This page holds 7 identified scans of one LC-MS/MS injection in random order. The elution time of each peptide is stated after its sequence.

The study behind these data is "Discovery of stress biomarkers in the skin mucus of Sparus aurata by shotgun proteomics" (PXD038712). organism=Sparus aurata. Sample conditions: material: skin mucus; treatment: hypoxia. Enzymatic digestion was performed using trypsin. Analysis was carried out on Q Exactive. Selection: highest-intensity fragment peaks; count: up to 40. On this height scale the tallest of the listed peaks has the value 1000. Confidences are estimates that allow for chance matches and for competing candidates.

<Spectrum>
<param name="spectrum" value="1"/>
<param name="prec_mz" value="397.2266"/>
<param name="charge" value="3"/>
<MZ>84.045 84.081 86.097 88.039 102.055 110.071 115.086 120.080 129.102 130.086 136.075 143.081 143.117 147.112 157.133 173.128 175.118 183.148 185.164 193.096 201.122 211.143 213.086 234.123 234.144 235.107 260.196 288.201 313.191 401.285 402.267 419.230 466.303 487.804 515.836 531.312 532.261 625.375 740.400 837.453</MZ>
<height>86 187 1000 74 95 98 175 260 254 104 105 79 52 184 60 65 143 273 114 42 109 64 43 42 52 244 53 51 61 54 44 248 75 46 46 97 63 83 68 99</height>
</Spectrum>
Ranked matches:
1. AAPLPDSHLLR [0.99]
Ions assigned: immonium L/I = 86.097 | immonium D = 88.039 | immonium H = 110.071 | a2 = 115.086 | b2 = 143.081 | y1 = 175.118 | internal PL-CO = 183.148 | internal PL = 211.143 | internal PD = 213.086 | y2 = 288.201 | y5^2+ = 313.191 | y3 = 401.285 | y7^2+ = 419.230 | y5 = 625.375 | y6 = 740.400 | y7 = 837.453
Elution time: 55.7 minutes

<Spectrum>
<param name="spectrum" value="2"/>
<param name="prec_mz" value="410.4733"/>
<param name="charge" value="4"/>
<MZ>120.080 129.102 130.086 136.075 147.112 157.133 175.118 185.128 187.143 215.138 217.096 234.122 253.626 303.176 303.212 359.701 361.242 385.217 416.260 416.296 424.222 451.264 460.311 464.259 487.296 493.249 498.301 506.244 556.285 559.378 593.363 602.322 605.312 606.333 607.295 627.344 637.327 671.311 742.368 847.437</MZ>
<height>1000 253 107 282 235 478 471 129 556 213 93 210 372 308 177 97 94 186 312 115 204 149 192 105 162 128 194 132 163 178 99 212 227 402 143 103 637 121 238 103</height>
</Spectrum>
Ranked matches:
1. HRPDVIEFDNLKR [0.99]
Ions assigned: immonium F = 120.080 | y1 = 175.118 | b4^2+ = 253.626 | y2 = 303.212 | b6^2+ = 359.701 | y3 = 416.296 | b7^2+ = 424.222 | b4 = 506.244 | b5 = 605.312 | b7 = 847.437
Elution time: 64.4 minutes

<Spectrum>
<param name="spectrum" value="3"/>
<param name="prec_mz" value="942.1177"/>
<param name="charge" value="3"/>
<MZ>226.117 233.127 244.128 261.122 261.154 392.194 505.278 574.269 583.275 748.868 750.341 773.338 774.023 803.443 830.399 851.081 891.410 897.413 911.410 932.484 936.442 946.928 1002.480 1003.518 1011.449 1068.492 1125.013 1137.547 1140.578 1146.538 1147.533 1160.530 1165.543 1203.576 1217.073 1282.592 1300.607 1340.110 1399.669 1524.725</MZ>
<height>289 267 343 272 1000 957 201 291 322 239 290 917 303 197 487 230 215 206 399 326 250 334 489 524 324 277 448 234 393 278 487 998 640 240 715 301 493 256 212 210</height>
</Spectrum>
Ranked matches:
1. SADDRLDTKYPYVC[Carbamidomethyl]HAELNAIMNK [0.99]
Ions assigned: internal YP-CO = 233.127 | y2-NH3 = 244.128 | internal YP = 261.122 | y2 = 261.154 | y3 = 392.194 | y4 = 505.278 | b10-H2O^2+ = 574.269 | b10^2+ = 583.275 | b7 = 773.338 | y7 = 803.443 | y14^2+ = 830.399 | y21^3+ = 851.081 | b15^2+ = 911.410 | y8 = 932.484 | p-NH3^3+ = 936.442 | b16^2+ = 946.928 | b9 = 1002.480 | y9 = 1003.518 | b17^2+ = 1011.449 | b19^2+ = 1125.013 | a10 = 1137.547 | y10 = 1140.578 | b10-H2O = 1147.533 | b20^2+ = 1160.530 | b10 = 1165.543 | b21^2+ = 1217.073 | b22^2+ = 1282.592 | y11 = 1300.607 | y12 = 1399.669 | b13 = 1524.725
Elution time: 105.1 minutes

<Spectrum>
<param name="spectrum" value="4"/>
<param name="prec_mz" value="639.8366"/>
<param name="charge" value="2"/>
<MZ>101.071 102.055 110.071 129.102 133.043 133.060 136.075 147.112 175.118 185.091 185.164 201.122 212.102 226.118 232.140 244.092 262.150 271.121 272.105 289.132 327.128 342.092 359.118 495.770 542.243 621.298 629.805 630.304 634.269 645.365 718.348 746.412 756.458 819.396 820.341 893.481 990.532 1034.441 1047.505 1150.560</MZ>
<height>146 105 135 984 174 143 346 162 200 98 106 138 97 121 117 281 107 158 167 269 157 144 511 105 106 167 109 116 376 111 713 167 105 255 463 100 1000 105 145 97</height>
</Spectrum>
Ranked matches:
1. KC[Carbamidomethyl]PFTGNVSIR [0.99]
Ions assigned: immonium C(cam) = 133.043 | y1 = 175.118 | b2-H2O = 271.121 | b2-NH3 = 272.105 | b2 = 289.132 | y9^2+ = 495.770 | y6 = 645.365 | y7 = 746.412 | y8 = 893.481 | y9 = 990.532 | y10 = 1150.560
Elution time: 43.9 minutes

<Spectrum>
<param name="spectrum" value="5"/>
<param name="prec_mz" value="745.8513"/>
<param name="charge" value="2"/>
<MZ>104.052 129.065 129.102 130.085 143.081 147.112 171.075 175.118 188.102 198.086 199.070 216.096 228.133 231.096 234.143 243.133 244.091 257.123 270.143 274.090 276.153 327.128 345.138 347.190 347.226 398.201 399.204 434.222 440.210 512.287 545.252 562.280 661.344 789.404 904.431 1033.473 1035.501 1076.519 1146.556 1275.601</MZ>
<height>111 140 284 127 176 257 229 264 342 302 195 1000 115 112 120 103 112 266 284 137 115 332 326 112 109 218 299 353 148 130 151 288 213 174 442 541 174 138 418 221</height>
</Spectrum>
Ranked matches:
1. NTELEDQVQSAEK [0.99]
Ions assigned: y1-H2O = 129.102 | y1-NH3 = 130.085 | y1 = 147.112 | a2 = 188.102 | b2-H2O = 198.086 | b2-NH3 = 199.070 | b2 = 216.096 | internal QV = 228.133 | internal TE = 231.096 | internal EL = 243.133 | internal DQ = 244.091 | y2 = 276.153 | b3-H2O = 327.128 | b3 = 345.138 | y3 = 347.190 | y4 = 434.222 | b4-H2O = 440.210 | y5-NH3 = 545.252 | y5 = 562.280 | y6 = 661.344 | y7 = 789.404 | y8 = 904.431 | y9 = 1033.473 | y10 = 1146.556 | y11 = 1275.601
Elution time: 44.3 minutes

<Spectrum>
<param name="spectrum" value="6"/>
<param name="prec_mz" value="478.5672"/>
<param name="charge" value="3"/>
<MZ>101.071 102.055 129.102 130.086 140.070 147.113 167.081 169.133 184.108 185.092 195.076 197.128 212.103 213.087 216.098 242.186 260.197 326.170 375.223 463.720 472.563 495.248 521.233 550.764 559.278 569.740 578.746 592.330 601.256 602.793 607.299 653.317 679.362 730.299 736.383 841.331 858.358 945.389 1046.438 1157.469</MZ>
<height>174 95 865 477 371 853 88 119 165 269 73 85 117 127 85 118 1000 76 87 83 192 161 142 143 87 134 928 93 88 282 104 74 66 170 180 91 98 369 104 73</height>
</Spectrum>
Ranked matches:
1. QTSQERVDDDLK [0.99]
Ions assigned: a1 = 101.071 | immonium E = 102.055 | y1-H2O = 129.102 | y1-NH3 = 130.086 | y1 = 147.113 | b2-H2O = 212.103 | b2-NH3 = 213.087 | internal SQ = 216.098 | y2-H2O = 242.186 | y2 = 260.197 | y3 = 375.223 | b8-H2O^2+ = 463.720 | p-H2O^3+ = 472.563 | y8^2+ = 495.248 | b9-H2O^2+ = 521.233 | y9-NH3^2+ = 550.764 | y9^2+ = 559.278 | b10-H2O^2+ = 578.746 | y10^2+ = 602.793 | y11^2+ = 653.317 | b10-NH3 = 1157.469
Elution time: 21.9 minutes

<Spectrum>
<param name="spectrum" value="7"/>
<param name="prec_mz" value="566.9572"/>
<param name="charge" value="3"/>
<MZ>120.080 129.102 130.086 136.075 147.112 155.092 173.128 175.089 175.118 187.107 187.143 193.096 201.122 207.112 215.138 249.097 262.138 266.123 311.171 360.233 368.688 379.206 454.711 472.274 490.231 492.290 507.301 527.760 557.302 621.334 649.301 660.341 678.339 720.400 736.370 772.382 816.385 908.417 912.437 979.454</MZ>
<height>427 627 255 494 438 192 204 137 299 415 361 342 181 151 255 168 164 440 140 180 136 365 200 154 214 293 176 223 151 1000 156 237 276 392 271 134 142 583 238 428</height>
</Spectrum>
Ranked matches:
1. HQIIEVAGDDNFGRK [0.99]
Ions assigned: immonium F = 120.080 | y1-H2O = 129.102 | y1-NH3 = 130.086 | y1 = 147.112 | b2-NH3 = 249.097 | b2 = 266.123 | b5^2+ = 311.171 | y3 = 360.233 | y6^2+ = 368.688 | b3 = 379.206 | y8^2+ = 454.711 | y9^2+ = 490.231 | b4 = 492.290 | y4 = 507.301 | b5 = 621.334 | b6 = 720.400 | y6 = 736.370 | y8 = 908.417 | y9 = 979.454
Elution time: 54.6 minutes